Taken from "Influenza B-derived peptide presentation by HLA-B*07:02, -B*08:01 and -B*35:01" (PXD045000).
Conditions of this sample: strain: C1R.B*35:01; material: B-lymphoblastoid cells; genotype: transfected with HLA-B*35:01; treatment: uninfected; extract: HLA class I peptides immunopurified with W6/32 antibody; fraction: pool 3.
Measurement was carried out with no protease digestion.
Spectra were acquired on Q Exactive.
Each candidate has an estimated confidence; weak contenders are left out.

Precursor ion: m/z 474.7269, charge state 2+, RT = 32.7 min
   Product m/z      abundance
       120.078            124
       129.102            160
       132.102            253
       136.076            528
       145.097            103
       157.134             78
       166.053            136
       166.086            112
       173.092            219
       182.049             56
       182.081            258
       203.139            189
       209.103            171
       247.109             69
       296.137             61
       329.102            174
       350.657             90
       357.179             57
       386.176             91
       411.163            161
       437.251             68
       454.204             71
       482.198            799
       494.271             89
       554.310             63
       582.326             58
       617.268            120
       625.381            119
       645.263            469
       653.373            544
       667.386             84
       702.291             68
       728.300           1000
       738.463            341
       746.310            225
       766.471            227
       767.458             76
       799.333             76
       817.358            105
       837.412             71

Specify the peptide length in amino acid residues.
9 residues in total.

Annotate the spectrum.
132.102 y1+; 136.076 Y immonium; 145.097 internal-TA-CO; 173.092 internal-TA; 203.139 y2+; 209.103 b2+; 296.137 b3+; 411.163 b4+; 454.204 a5+; 482.198 b5+; 617.268 a6+; 645.263 b6+; 728.300 b7-H2O+; 746.310 b7+; 799.333 b8-H2O+

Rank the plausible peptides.
1. HASDAYTAL [99%]

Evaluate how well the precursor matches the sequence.
Calculated m/z 474.7247 implies an error of +4.6 ppm.

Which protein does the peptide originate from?
DNA polymerase epsilon catalytic subunit A (POLE, Q07864), residues 182 to 190.

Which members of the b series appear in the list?
b2, b3, b4, b5, b6 and b7.

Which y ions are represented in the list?
y1 and y2.